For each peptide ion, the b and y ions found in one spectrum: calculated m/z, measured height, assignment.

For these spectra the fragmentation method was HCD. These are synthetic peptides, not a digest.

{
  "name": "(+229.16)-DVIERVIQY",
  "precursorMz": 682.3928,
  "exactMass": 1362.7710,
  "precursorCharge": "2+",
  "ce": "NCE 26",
  "mzs": [310.14, 345.20, 421.75, 444.27, 471.28, 527.83, 557.35, 591.86, 678.39, 686.39, 807.44, 920.52, 1019.59, 1054.65],
  "intensities": [19, 36, 18, 19, 9, 28, 23, 100, 29, 27, 12, 18, 47, 19],
  "ann": ["y2", "b1", "b5++", "b2", "b6++", "b7++", "b3", "b8++", "y5", "b4", "y6", "y7", "y8", "b7"]
}

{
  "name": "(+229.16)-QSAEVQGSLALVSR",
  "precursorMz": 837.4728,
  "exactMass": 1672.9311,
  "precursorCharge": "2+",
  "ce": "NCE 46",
  "mzs": [175.12, 262.15, 358.23, 361.22, 445.26, 474.30, 516.30, 545.34, 645.34, 658.42, 744.41, 802.48, 872.47, 929.49, 1016.52, 1029.61, 1200.64, 1229.68, 1316.72],
  "intensities": [79, 15, 53, 8, 36, 6, 31, 6, 100, 3, 40, 10, 13, 13, 20, 8, 3, 4, 5],
  "ann": ["y1", "y2", "b1", "y3", "b2", "y4", "b3", "y5", "b4", "y6", "b5", "y8", "b6", "b7", "b8", "y10", "b10", "y12", "y13"]
}

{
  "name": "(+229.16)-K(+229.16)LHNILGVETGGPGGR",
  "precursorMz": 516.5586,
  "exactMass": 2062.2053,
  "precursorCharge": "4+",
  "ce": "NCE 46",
  "mzs": [175.12, 193.61, 222.12, 232.14, 279.86, 289.16, 294.22, 317.88, 350.76, 355.57, 386.21, 419.29, 443.24, 476.31, 500.26, 532.85, 587.43, 589.39, 601.31, 617.91, 700.51, 730.35, 886.44, 951.61],
  "intensities": [12, 11, 1, 2, 6, 11, 8, 15, 15, 2, 13, 56, 9, 100, 23, 18, 6, 8, 17, 14, 4, 6, 4, 2],
  "ann": ["y1", "y4++", "y5++", "y2", "b3+++", "y3", "b1++", "b4+++", "b2++", "b5+++", "y4", "b3++", "y5", "b4++", "y6", "b5++", "b1", "b6++", "y7", "b7++", "b2", "y8", "y10", "b4"]
}

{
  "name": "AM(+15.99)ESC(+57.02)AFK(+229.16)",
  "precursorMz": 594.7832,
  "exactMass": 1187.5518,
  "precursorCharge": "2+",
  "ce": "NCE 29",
  "mzs": [219.08, 348.12, 376.28, 435.15, 523.34, 594.38, 754.41, 841.44, 970.49],
  "intensities": [68, 31, 100, 21, 89, 41, 91, 96, 100],
  "ann": ["b2", "b3", "y1", "b4", "y2", "y3", "y4", "y5", "y6"]
}

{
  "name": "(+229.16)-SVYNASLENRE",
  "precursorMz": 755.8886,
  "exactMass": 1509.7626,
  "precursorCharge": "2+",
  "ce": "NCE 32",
  "mzs": [317.20, 416.27, 418.20, 579.33, 660.33, 682.36, 693.38, 764.41, 818.40, 851.45, 932.44, 964.53, 1093.57, 1095.51, 1194.57],
  "intensities": [56, 44, 89, 33, 22, 67, 44, 44, 33, 56, 44, 44, 100, 67, 56],
  "ann": ["b1", "b2", "y3", "b3", "y5", "b10++", "b4", "b5", "y7", "b6", "y8", "b7", "b8", "y9", "y10"]
}

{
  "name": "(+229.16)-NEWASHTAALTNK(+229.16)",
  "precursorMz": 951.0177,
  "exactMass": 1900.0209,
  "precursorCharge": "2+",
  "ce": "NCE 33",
  "mzs": [344.21, 376.28, 473.26, 490.32, 591.37, 659.34, 704.45, 730.37, 775.49, 817.40, 846.52, 947.57, 954.46, 1055.51, 1084.63, 1126.55, 1171.66, 1242.70],
  "intensities": [26, 42, 100, 26, 55, 49, 30, 46, 32, 38, 31, 37, 24, 13, 10, 16, 22, 14],
  "ann": ["b1", "y1", "b2", "y2", "y3", "b3", "y4", "b4", "y5", "b5", "y6", "y7", "b6", "b7", "y8", "b8", "y9", "y10"]
}

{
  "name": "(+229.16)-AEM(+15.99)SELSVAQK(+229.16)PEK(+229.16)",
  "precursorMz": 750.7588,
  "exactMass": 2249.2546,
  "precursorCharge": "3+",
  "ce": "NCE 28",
  "mzs": [301.21, 376.28, 430.25, 480.32, 505.32, 544.35, 577.29, 579.87, 602.37, 629.40, 672.92, 793.98, 824.95, 837.50, 911.01, 938.00, 959.63, 975.53, 993.48, 1087.69, 1092.54, 1158.72, 1163.58],
  "intensities": [16, 24, 18, 24, 2, 27, 4, 36, 100, 11, 13, 20, 58, 11, 4, 7, 7, 7, 2, 2, 2, 4, 2],
  "ann": ["b1", "y1", "b2", "y4++", "y2", "y5++", "b3", "y6++", "y3", "y7++", "y8++", "y10++", "b11++", "y11++", "y12++", "b13++", "y4", "y13++", "b7", "y5", "b8", "y6", "b9"]
}

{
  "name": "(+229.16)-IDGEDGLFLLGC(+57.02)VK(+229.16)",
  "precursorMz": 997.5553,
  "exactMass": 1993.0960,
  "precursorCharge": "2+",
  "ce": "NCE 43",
  "mzs": [343.25, 376.28, 458.28, 475.34, 515.30, 635.37, 644.35, 692.40, 759.37, 805.48, 816.39, 918.56, 929.48, 1065.63, 1076.55, 1189.63, 1235.74, 1302.71],
  "intensities": [42, 78, 100, 27, 15, 18, 25, 48, 84, 24, 62, 10, 62, 8, 42, 15, 6, 3],
  "ann": ["b1", "y1", "b2", "y2", "b3", "y3", "b4", "y4", "b5", "y5", "b6", "y6", "b7", "y7", "b8", "b9", "y9", "b10"]
}

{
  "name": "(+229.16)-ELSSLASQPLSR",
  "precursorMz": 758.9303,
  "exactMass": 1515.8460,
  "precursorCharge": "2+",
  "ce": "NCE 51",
  "mzs": [175.12, 262.15, 359.21, 375.24, 472.30, 559.33, 600.35, 646.36, 687.38, 758.42, 759.45, 830.48, 871.50, 917.51, 958.53, 1045.57],
  "intensities": [54, 12, 100, 2, 55, 48, 7, 79, 3, 3, 27, 14, 1, 2, 2, 2],
  "ann": ["y1", "y2", "b1", "y3", "b2", "b3", "y5", "b4", "y6", "y7", "b5", "b6", "y8", "b7", "y9", "b8"]
}

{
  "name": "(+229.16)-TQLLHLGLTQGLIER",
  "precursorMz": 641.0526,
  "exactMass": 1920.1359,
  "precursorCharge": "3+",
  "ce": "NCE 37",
  "mzs": [175.12, 304.16, 331.22, 411.76, 417.25, 459.28, 468.30, 496.81, 530.33, 553.35, 572.36, 587.35, 603.87, 618.86, 685.44, 696.41, 715.41, 816.46, 822.50, 929.54, 986.56, 992.61, 1099.65, 1236.71],
  "intensities": [20, 3, 3, 64, 2, 23, 9, 28, 5, 5, 59, 17, 3, 6, 100, 6, 15, 29, 14, 13, 79, 3, 35, 8],
  "ann": ["y1", "y2", "b1", "b5++", "y3", "b2", "b6++", "b7++", "y4", "b8++", "b3", "y5", "b9++", "y11++", "b4", "b11++", "y6", "y7", "b5", "y8", "y9", "b7", "y10", "y11"]
}